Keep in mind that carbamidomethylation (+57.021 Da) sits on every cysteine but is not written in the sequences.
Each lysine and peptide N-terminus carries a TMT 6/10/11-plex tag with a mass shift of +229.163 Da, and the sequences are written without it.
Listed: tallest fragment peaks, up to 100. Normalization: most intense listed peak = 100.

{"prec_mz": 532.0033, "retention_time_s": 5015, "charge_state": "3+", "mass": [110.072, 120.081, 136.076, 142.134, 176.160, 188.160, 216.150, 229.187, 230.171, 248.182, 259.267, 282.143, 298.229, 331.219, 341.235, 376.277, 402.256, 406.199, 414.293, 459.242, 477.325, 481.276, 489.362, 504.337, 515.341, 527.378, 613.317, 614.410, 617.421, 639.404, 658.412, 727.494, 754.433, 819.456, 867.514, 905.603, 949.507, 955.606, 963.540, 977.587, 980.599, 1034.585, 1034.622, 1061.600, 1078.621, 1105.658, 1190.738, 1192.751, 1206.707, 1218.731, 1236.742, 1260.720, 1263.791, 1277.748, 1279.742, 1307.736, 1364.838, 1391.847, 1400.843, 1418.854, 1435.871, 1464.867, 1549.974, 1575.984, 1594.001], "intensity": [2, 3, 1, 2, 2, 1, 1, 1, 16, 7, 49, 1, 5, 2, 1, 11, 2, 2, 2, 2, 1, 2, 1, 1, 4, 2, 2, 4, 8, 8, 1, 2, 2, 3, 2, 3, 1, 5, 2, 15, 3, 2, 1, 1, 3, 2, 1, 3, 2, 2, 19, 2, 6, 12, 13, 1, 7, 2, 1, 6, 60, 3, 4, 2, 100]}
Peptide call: TALVIIDLQK plus a sodium ion in place of a proton (+21.982 Da), site not determined
Estimated confidence: probable, 90%
From protein: Uncharacterized isochorismatase family protein YwoC (ywoC, P94573); Residues: 12-21; Organism: Bacillus subtilis; Precursor neutral mass: 1592.988 Da
What each peak is: y1 at 376.277; y2 at 504.337; y3 at 617.421; y4 at 754.433; y5 at 867.514; y6 at 980.599; y8 at 1192.751; y9 at 1263.791; b1 at 331.219; b2 at 402.256; b3 at 515.341; b4 at 614.410; b5 at 727.494; b7 at 977.587; b9 at 1218.731; a9 at 1190.738; precursor at 1594.001; whole tag at 230.171

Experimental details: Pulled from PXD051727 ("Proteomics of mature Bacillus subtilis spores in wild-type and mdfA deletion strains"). The specimen is from Bacillus subtilis PY79. The sample: strain: PY79; material: mature spores; extract: high pH reversed-phase peptide fraction; fraction: 6. Protease for the digest: trypsin. The mass spectrometer was Orbitrap Fusion.